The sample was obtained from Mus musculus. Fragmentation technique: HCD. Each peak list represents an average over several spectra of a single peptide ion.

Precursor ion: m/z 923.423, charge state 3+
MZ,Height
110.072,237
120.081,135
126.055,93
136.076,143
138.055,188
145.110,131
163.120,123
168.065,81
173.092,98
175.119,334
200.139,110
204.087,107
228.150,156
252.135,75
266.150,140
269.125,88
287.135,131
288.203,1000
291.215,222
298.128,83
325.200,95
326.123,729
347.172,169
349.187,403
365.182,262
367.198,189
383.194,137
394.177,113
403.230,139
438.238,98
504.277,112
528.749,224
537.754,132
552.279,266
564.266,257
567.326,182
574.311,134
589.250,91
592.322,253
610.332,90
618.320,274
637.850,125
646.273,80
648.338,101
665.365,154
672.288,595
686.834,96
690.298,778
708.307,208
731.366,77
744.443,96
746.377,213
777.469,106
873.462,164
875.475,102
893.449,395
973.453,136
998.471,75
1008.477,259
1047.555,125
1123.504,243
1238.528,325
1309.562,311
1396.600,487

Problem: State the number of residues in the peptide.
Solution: Residues: 24.

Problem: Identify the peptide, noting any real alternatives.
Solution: [iTRAQ4plex]-T[Phospho]PPSTPPATANLSADDDFQNTDLR
Confidence: 0.99
Also possible: none found

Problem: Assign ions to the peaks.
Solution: y1 at 175.119, y2 at 288.203, y3 at 403.230, y4 at 504.277, y5 at 618.320, y6 at 746.377, y7 at 893.449, y8 at 1008.477, y9 at 1123.504, y10 at 1238.528, y11 at 1309.562, y12 at 1396.600, b1 at 326.123, b5 at 708.307, b8 at 973.453, y6-NH3++ at 365.182, b2-H3PO4 at 325.200, b4-H2O at 589.250, b5-H3PO4 at 610.332, b5-H2O at 690.298, b8-H3PO4 at 875.475, b10-H3PO4 at 1047.555, a1 at 298.128, int(AT) at 173.092, int(PPA) at 266.150, int(TAN-H2O) at 269.125, int(TAN) at 287.135, int(TPPA) at 367.198, int(PPST) at 383.194, int(PPATA) at 438.238, int(PPATAN) at 552.279, imm F at 120.081, cleaved tag at 145.110